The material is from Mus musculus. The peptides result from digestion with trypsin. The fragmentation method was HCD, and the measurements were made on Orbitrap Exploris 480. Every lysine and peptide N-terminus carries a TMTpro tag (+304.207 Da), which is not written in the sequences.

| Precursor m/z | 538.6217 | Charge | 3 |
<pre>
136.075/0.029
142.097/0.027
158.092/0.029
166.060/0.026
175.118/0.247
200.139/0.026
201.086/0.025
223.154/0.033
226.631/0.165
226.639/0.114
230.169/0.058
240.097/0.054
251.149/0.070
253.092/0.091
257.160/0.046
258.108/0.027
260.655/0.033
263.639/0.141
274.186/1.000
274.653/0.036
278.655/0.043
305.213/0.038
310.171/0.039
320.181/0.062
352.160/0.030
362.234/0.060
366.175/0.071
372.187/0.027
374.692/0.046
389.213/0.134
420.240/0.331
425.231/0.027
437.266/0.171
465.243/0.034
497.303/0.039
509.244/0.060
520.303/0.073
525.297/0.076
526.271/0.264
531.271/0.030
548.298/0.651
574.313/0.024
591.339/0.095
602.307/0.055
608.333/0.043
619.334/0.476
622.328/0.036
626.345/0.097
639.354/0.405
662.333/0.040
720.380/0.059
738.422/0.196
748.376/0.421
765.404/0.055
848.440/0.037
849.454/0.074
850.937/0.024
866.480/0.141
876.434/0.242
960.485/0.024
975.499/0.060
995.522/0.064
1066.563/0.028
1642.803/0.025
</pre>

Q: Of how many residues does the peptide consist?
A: Residues: 11.

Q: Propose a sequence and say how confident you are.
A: DQAEQVLHDVR - 99%

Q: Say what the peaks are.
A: {"y1": 175.118, "y2": 274.186, "y3": 389.213, "y4": 526.271, "y4^2": 263.639, "y5": 639.354, "y5^2": 320.181, "y6": 738.422, "y7": 866.480, "y8": 995.522, "y9": 1066.563, "b1": 420.240, "b2": 548.298, "b3": 619.334, "b4": 748.376, "b5": 876.434, "b6": 975.499, "b10^2": 720.380, "y1-NH3": 158.092, "y2-NH3": 257.160, "y3-NH3": 372.187, "y4-NH3": 509.244, "y5-NH3": 622.328, "y7-NH3": 849.454, "y7-NH3^2": 425.231, "b2-NH3": 531.271, "b3-NH3": 602.307, "a2": 520.303, "a3": 591.339, "a5": 848.440, "AE internal": 201.086, "LH-CO internal": 223.154, "EQ-H2O internal": 240.097, "LH internal": 251.149, "HD internal": 253.092, "EQ internal": 258.108, "HDV internal": 352.160, "LHD internal": 366.175, "VLHD internal": 465.243, "tag ion": 305.213}